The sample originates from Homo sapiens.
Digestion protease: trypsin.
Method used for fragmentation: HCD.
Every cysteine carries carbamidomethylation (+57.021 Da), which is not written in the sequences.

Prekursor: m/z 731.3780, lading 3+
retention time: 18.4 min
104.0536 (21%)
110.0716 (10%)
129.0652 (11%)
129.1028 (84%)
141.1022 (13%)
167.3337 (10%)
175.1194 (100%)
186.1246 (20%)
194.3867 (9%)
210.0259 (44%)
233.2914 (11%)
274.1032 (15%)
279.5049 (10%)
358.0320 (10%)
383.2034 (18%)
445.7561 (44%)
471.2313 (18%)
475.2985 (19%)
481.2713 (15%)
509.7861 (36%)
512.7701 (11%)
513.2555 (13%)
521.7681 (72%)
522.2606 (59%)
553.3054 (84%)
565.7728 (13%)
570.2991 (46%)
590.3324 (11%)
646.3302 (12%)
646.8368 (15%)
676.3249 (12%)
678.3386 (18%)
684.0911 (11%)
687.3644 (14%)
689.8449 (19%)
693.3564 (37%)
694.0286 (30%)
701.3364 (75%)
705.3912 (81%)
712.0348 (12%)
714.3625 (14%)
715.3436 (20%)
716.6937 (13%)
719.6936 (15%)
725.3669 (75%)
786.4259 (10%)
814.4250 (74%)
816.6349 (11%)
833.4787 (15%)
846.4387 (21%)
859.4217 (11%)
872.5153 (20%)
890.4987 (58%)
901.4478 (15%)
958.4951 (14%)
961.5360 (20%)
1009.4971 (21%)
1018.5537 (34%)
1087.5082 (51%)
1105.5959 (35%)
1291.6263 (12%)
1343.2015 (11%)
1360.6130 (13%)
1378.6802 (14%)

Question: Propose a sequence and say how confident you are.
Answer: {"RDQAVMISGESGAGKTEATKR": 0.99}

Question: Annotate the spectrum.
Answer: y1 175.12, y4 475.30, y6 705.39, y7 833.48, y8 890.50, y8 2+ 445.76, y9 961.54, y9 2+ 481.27, y10 1018.55, y10 2+ 509.79, y11 1105.60, y11 2+ 553.31, y13 2+ 646.33, y14 1378.68, y14 2+ 689.84, b4 471.23, b5 570.30, b6 701.34, b7 814.43, b8 901.45, b9 958.50, b10 1087.51, b17 2+ 859.42, b20 2+ 1009.50, a7 786.43, precursor-H2O 3+ 725.37, int(GA) 129.07, int(GK) 186.12, int(SGE) 274.10, Imm-M 104.05, y13 2+ M+1 646.84

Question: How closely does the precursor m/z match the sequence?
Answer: Computed m/z 731.3745, giving +4.9 ppm error.

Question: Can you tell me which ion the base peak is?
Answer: m/z 175.1194: y1, the last residue (R), charge 1+.

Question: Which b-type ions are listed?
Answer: b4, b5, b6, b7, b8, b9, b10, b17 and b20.

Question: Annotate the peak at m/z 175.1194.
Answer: Ion y1 is the peak at m/z 175.1194: the last residue (R), charge 1+.